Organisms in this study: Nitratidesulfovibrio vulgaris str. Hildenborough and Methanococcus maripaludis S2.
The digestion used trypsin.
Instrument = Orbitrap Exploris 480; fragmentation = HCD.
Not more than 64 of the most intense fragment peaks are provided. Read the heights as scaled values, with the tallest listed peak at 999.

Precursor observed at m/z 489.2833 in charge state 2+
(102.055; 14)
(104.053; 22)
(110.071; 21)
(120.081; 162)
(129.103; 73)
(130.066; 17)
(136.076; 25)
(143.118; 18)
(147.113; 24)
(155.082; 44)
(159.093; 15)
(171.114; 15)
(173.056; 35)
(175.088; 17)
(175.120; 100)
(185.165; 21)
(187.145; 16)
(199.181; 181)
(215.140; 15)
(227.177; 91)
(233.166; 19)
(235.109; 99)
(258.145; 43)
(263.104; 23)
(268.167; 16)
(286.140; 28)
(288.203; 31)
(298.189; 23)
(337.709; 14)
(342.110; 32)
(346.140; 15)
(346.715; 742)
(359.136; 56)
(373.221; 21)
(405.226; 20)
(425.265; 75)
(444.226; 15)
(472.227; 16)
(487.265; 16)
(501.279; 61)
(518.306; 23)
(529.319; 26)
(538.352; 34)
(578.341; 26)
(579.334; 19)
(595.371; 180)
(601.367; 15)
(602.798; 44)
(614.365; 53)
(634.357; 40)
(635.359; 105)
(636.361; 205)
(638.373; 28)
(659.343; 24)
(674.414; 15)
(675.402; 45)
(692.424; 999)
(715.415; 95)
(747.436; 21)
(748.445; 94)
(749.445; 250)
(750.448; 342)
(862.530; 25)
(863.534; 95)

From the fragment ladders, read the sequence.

From precursor m/z 489.2833 and charge 2+, the neutral mass comes to 976.552 Da.

y series, read from the C-terminus, beginning at water plus a proton (19.018):
y1 175.120: +156.102 = R
y2 288.203: +113.083 = L/I
y3 425.265: +137.062 = H
y4 538.352: +113.087 = L/I
y5 595.371: +57.019 = G
y6 692.424: +97.053 = P
y8 862.530: +170.106 = tentatively A + V, or G + L/I, order unknown
The last y ion falls 115.03 short of MH+, which corresponds to D

The b ions, taken from the N-terminus, build up from a proton (1.007):
b2 173.056: +172.049 = tentatively D + G, order unknown
b3 286.140: +113.084 = L/I

Given the precursor mass, the b ion at 173.056 and the y ion at 862.530 break bonds that are 57.02 apart: G

Peptide match DGIPGIHLR; calc. mass 976.545 Da. The masses do not tell L from I, so that choice is not read from the ladders.

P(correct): 99%
What each peak is:
ion	m/z
y1	175.120
y2	288.203
y3	425.265
y4	538.352
y5	595.371
y5++	298.189
y6	692.424
y6++	346.715
y8	862.530
b2	173.056
b3	286.140
y5-NH3	578.341
y6-NH3	675.402
a3	258.145
internal-GI-CO	143.118
internal-PG	155.082
internal-GI	171.114
internal-GIP	268.167
internal-PGIH	405.226
imm H	110.071
Probable second peptide in the scan: DFTLQTPR, charge 2, m/z 489.26; its peaks: b2 263.104, y3 373.221, y4 501.279, y5 614.365, y6 715.415